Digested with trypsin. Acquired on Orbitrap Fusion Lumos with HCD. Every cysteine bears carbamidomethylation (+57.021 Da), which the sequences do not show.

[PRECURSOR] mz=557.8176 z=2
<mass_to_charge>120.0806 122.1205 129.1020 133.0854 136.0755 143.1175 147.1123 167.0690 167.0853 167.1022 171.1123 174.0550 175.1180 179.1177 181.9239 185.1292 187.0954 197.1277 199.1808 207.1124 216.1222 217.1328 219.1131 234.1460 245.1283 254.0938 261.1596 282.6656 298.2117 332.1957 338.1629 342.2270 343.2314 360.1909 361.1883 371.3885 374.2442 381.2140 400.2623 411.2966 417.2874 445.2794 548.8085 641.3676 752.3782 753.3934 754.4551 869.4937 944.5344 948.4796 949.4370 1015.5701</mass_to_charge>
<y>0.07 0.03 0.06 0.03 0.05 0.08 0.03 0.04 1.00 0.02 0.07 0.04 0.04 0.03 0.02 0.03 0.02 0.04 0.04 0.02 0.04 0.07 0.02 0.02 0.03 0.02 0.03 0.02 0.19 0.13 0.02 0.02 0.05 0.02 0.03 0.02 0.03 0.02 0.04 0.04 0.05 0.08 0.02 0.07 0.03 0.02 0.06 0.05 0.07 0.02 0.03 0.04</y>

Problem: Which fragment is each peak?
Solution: immonium F at 120.0806 | y1-H2O at 129.1020 | a2 at 143.1175 | y1 at 147.1123 | b2 at 171.1123 | y2 at 234.1460 | b3 at 361.1883 | y3 at 381.2140 | parent-H2O^2 at 548.8085 | y5 at 641.3676 | y6 at 754.4551 | y7 at 944.5344 | y8 at 1015.5701

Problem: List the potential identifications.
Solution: VAW[Trp->Kynurenin]LFLFSK
Reliability: strong

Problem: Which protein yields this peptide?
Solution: Very long chain fatty acid elongase 1 (ELOVL1, Q9BW60), residues 110 to 118.

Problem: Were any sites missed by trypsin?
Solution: No missed cleavages.